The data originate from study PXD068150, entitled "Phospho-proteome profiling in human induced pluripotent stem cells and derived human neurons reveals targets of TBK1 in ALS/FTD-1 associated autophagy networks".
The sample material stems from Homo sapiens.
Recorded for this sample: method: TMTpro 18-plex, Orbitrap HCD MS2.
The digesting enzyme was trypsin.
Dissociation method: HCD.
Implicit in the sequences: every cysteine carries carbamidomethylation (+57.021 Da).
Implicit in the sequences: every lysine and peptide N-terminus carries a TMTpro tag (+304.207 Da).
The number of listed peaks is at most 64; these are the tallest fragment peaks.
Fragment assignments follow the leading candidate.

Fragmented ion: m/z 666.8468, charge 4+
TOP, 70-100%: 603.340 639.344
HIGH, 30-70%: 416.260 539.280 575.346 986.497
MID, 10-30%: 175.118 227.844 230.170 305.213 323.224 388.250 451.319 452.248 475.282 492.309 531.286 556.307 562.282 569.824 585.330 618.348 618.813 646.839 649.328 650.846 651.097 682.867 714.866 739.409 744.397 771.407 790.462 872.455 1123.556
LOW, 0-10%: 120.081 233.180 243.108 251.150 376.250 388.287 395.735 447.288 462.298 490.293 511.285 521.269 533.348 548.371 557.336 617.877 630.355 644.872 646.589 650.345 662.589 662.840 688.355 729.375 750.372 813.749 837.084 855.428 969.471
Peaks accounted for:
175.118  y1
416.260  y3
531.286  y4
630.355  y5
744.397  y6
872.455  y7
986.497  y8
1123.556  y9
562.282  y9^2+
376.250  b1
490.293  b2
650.345  b6^2+
714.866  b7^2+
771.407  b8^2+
750.372  b14^3+
855.428  y7-17
969.471  y8-17
688.355  b4-64
462.298  a2
650.846  precursor-64^4+
662.589  precursor-17^4+
790.462  internal KDEL
305.213  whole tag
651.097  precursor-64^4+ 13C
662.840  precursor-17^4+ 13C
Candidate sequences:
1. ANM(ox)DKDELHNQNVDLQR, probability 0.99
Modifications: oxidation on M3; Molecular formula: C98[13C]14H184N30[15N]4O38S; Monoisotopic mass: 2663.3583 Da; Share of listed intensity explained: 35%; Bond coverage: 12 of 16; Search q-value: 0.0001; Protein: Dixin (DIXDC1, Q155Q3); Protein positions: 395-411; Order not fixed by the main ion series: M3-D6, L15-Q16